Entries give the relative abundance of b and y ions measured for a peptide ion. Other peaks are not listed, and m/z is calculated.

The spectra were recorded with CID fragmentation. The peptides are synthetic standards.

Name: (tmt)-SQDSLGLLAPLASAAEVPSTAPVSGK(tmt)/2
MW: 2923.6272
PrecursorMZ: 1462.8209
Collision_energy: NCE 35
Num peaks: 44
433.297 5 y2
445.261 1 b2
520.329 5 y3
560.288 16 b3
619.398 2 y4
647.320 3 b4
716.450 23 y5
760.404 2 b5
787.488 8 y6
800.941 3 y15^2
817.425 12 b6
857.483 1 y16^2
888.535 7 y7
906.009 4 y17^2
930.509 25 b7
941.528 1 y18^2
975.567 5 y8
998.070 5 y19^2
1043.593 32 b8
1054.612 8 y20^2
1072.620 100 y9
1083.123 3 y21^2
1114.631 49 b9
1139.665 7 y22^2
1171.688 20 y10
1211.683 3 b10
1240.694 5 y24^2
1300.731 9 y11
1304.723 2 y25^2
1324.767 10 b11
1371.768 14 y12
1395.804 14 b12
1442.805 7 y13
1482.837 4 b13
1529.837 12 y14
1553.874 4 b14
1600.874 9 y15
1624.911 7 b15
1753.953 18 b16
1811.011 29 y17
1853.022 49 b17
1882.048 14 y18
1950.074 1 b18
1995.132 4 y19

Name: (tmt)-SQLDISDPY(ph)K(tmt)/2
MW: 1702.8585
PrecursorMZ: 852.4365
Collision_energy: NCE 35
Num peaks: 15
317.202 1 b1
376.276 8 y1
445.261 5 b2
558.345 5 b3
619.305 2 y2
673.372 33 b4
716.358 100 y3
786.456 12 b5
831.385 3 y4
873.488 7 b6
918.417 7 y5
988.515 84 b7
1031.501 14 y6
1146.528 4 y7
1259.612 2 y8

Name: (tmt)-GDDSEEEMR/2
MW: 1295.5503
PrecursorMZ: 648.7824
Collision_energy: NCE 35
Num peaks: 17
287.192 3 b1
306.159 84 y2
402.219 26 b2
435.202 19 y3
448.177 1 y7^2
505.690 3 y8^2
517.246 100 b3
564.245 34 y4
604.278 27 b4
693.287 3 y5
733.320 36 b5
780.319 89 y6
862.363 38 b6
895.346 30 y7
991.405 97 b7
1010.373 4 y8
1122.446 16 b8

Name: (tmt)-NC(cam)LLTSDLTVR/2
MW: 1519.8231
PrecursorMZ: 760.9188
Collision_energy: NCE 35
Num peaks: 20
344.213 7 b1
345.693 1 y6^2
375.235 3 y3
488.319 100 y4
504.244 10 b2
589.316 5 y10^2
603.346 3 y5
617.328 18 b3
690.378 7 y6
730.412 31 b4
791.426 14 y7
831.460 9 b5
904.510 15 y8
918.492 4 b6
1017.594 11 y9
1033.519 89 b7
1146.603 10 b8
1177.625 9 y10
1247.650 6 b9
1346.719 6 b10

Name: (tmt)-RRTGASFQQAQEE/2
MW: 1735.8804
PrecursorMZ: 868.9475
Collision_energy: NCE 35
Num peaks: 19
386.271 7 b1
405.162 2 y3
503.293 4 b7^2
542.372 8 b2
567.323 13 b8^2
604.257 2 y5
631.352 16 b9^2
643.420 2 b3
666.870 22 b10^2
676.315 3 y12^2
730.900 62 b11^2
732.316 10 y6
771.479 5 b5
795.421 100 b12^2
1005.579 3 b7
1094.475 3 y10
1133.638 2 b8
1195.523 2 y11
1351.624 10 y12

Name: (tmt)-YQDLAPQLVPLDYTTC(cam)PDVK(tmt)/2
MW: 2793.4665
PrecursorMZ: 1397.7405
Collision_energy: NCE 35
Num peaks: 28
393.234 2 b1
475.344 19 y2
521.292 6 b2
590.371 1 y3
636.319 60 b3
687.424 24 y4
749.403 39 b4
820.440 98 b5
847.455 7 y5
917.493 1 b6
948.502 8 y6
1045.552 14 b7
1049.550 9 y7
1158.636 37 b8
1212.613 40 y8
1257.704 84 b9
1327.640 8 y9
1354.757 1 b10
1440.724 2 y10
1467.841 2 b11
1537.777 100 y11
1582.868 15 b12
1636.845 14 y12
1745.931 2 b13
1749.929 5 y13
1846.979 2 b14
1948.026 1 b15
1975.041 32 y15

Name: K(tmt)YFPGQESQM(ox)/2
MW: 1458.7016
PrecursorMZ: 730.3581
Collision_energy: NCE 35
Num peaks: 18
294.112 3 y2
381.144 5 y3
411.739 2 b5^2
510.186 3 y4
521.328 21 b2
540.290 4 b7^2
583.806 3 b8^2
647.835 34 b9^2
668.397 100 b3
695.266 5 y6
765.450 1 b4
792.319 84 y7
822.471 3 b5
939.388 18 y8
950.530 12 b6
1079.572 14 b7
1166.604 8 b8
1294.663 4 b9

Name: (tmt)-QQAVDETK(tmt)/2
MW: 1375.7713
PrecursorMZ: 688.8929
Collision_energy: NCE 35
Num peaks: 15
358.229 20 b1
376.276 21 y1
477.323 20 y2
486.287 17 b2
510.282 1 y7^2
557.324 17 b3
606.366 59 y3
656.393 100 b4
721.393 13 y4
771.420 64 b5
820.461 17 y5
891.498 17 y6
900.462 18 b6
1001.510 15 b7
1019.557 19 y7

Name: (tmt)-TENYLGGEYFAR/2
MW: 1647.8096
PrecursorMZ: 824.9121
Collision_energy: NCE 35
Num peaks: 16
460.260 29 b2
556.288 71 y4
574.303 29 b3
737.367 43 b4
799.373 57 y7
850.451 57 b5
907.472 14 b6
912.457 43 y8
964.494 14 b7
1075.521 29 y9
1093.536 100 b8
1189.564 57 y10
1256.600 29 b9
1318.606 43 y11
1403.668 14 b10
1474.705 29 b11

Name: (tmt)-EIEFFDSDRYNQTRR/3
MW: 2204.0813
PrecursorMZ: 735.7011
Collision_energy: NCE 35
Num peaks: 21
359.213 6 b1
419.220 4 y6^2
472.297 4 b2
497.270 30 y7^2
560.326 4 y4
598.300 15 y9^2
601.339 19 b3
655.813 2 y10^2
684.835 9 b9^2
748.408 4 b4
802.882 6 y12^2
823.388 6 b11^2
837.433 2 y6
887.418 9 b12^2
895.476 4 b5
923.945 4 y14^2
937.942 4 b13^2
993.534 4 y7
1010.503 70 b6
1015.992 100 b14^2
1212.562 19 b8

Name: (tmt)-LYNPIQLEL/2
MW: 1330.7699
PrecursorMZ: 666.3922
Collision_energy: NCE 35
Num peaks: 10
261.145 16 y2
374.229 21 y3
502.287 21 y4
506.318 11 b2
620.361 47 b3
712.424 21 y6
826.467 5 y7
830.497 79 b5
958.556 100 b6
1071.640 68 b7

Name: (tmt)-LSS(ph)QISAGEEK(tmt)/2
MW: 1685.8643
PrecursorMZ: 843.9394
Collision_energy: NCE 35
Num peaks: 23
343.254 33 b1
376.276 62 y1
430.286 28 b2
481.771 3 y7^2
505.318 56 y2
545.801 2 y8^2
597.285 2 b3
629.300 2 y9^2
634.361 16 y3
672.816 4 y10^2
691.382 91 y4
725.343 8 b4
762.419 74 y5
849.452 67 y6
925.459 4 b6
962.536 50 y7
996.496 13 b7
1053.518 9 b8
1090.594 100 y8
1182.561 21 b9
1257.593 6 y9
1311.603 41 b10
1344.625 14 y10